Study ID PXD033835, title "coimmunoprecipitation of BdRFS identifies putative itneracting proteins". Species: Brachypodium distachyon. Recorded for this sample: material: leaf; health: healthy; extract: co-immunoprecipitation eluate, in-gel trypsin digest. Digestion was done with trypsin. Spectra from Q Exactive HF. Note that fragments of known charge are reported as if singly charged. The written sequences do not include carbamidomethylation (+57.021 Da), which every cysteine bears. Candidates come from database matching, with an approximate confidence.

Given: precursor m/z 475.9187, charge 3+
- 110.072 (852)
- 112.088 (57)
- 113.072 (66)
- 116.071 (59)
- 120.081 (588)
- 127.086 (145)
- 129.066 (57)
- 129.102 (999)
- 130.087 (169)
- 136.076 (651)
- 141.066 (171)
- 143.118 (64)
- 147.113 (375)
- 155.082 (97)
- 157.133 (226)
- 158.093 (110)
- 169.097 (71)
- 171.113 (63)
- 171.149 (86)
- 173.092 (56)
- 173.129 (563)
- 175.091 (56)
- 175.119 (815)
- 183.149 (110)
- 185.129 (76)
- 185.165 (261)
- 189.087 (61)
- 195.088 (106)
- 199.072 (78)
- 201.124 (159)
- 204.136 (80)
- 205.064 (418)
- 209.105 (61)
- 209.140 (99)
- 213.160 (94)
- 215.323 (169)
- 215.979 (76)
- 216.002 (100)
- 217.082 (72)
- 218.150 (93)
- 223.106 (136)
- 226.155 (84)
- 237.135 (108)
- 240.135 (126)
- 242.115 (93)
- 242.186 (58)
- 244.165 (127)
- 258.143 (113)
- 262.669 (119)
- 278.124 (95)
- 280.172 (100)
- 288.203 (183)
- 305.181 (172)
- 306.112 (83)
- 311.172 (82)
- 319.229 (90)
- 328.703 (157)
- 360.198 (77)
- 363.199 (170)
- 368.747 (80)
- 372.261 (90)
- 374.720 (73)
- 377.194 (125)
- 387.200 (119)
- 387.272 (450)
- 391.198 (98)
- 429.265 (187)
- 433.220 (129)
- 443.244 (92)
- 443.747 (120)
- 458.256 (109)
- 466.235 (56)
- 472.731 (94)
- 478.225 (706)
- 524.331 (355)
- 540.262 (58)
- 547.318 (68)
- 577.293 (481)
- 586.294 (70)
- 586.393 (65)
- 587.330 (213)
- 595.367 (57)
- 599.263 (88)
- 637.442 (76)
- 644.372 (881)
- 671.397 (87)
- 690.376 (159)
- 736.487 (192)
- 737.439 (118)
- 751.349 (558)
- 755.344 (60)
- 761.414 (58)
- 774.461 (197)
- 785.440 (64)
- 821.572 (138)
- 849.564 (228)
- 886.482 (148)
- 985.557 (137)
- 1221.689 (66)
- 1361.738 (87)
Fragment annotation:
y1: 175.12
y2: 288.20
y3: 387.27
y4: 524.33
y4 2+: 262.67
y5: 671.40
y6: 785.44
y7: 886.48
y7 2+: 443.75
y8: 985.56
y10: 1221.69
b2: 205.06
b5: 540.26
b7: 755.34
y1-NH3: 158.09
b2-CH4SO: 141.07
b3-CH4SO: 278.12
b4-CH4SO: 377.19
immonium H: 110.07
immonium R-NH3: 112.09
immonium F: 120.08
Peptide candidates:
  M[Oxidation]GHVVTNFHVIR, probability 0.99
Modified residues: oxidation on M1 | Elemental formula: C63H100N20O16S | Calculated mass: 1424.7347 Da | Cleavages seen: 9 of 11 | Protein match: PDZ domain-containing protein (LOC100824173, I1HG88) | Position in protein: 162-173 | Species: Brachypodium distachyon | Measured neutral mass: 1424.734 Da | Stretches of unproven order: M1-G2, H3-V4